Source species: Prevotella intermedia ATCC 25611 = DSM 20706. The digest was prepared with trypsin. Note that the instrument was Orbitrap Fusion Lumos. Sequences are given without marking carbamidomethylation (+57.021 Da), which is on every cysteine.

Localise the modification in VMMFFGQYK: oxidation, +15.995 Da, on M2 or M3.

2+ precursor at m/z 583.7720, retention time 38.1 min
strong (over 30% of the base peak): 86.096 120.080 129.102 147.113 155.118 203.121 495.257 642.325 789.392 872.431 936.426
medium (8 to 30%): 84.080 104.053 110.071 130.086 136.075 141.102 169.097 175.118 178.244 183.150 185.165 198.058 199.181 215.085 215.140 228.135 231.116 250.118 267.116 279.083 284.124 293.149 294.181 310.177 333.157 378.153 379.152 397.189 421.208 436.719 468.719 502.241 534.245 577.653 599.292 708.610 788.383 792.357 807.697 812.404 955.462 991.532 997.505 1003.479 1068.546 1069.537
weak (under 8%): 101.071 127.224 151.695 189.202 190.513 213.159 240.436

Evidence: b2 at 231.116, y7^2 at 468.719 and y7 at 936.426. Fits M3. Does not fit M2. It is on M3, making the peptide VMM(ox)FFGQYK.

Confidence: 0.99
Peaks accounted for: a2 203.121 | y6 789.392 | y7-CH4SO 872.431 | y4 495.257 | y1 147.113 | y1-H2O 129.102 | y5 642.325 | y7 936.426 | imm F 120.080 | imm Y 136.075 | y2 310.177 | y1-NH3 130.086 | b2 231.116 | internal-MM(ox) 279.083 | y7-CH4SO^2 436.719 | b3 378.153 | imm M 104.053 | y8-CH4SO^2 502.241 | y3-NH3 421.208 | y2-NH3 293.149 | y7^2 468.719 | internal-FGQ 333.157 | imm K-NH3 84.080 | y8^2 534.245 | imm Q 101.071